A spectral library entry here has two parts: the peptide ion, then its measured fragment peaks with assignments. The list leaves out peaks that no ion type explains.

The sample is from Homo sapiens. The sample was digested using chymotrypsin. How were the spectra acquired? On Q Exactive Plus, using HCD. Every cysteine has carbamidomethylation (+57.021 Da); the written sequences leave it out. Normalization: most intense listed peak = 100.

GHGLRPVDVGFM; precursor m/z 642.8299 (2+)
(104.0530, 8%) M immonium
(110.0714, 13%) H immonium
(120.0808, 100%) F immonium
(129.1021, 30%) VG-CO internal
(150.0578, 33%) y1
(157.0966, 7%) VG internal
(167.0925, 13%) a2
(177.1019, 16%) GF-CO internal
(195.0874, 37%) b2
(205.0968, 22%) GF internal
(252.1090, 6%) b3
(297.1263, 19%) y2
(416.7237, 21%) b8++
(466.2579, 13%) b9++
(494.7686, 39%) b10++
(521.2930, 7%) b5
(536.7868, 6%) y10-H2O++
(568.3054, 8%) b11++
(832.4404, 37%) b8
(931.5100, 10%) b9
(960.5388, 6%) a10
(988.5300, 64%) b10
(1090.5699, 26%) y10
(1107.6005, 10%) a11
(1135.5988, 12%) b11
Match confidence: very strong

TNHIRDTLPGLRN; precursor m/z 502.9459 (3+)
(110.0715, 51%) H immonium
(216.0977, 18%) b2
(270.1508, 8%) y5-NH3++
(278.6634, 43%) y5++
(369.1893, 9%) b6++
(410.7073, 20%) b7-H2O++
(411.2035, 8%) b7-NH3++
(419.7117, 25%) b7++
(431.2430, 10%) y11+++
(459.2683, 20%) y4
(476.2509, 10%) b8++
(497.2636, 18%) prec-NH3+++
(521.2974, 13%) y9++
(539.2928, 18%) y5-NH3
(556.3203, 100%) y5
(577.8370, 24%) y10++
(637.8423, 8%) y11-NH3++
(646.3646, 32%) y11++
(838.4213, 14%) b7
(951.4881, 9%) b8
Match confidence: strong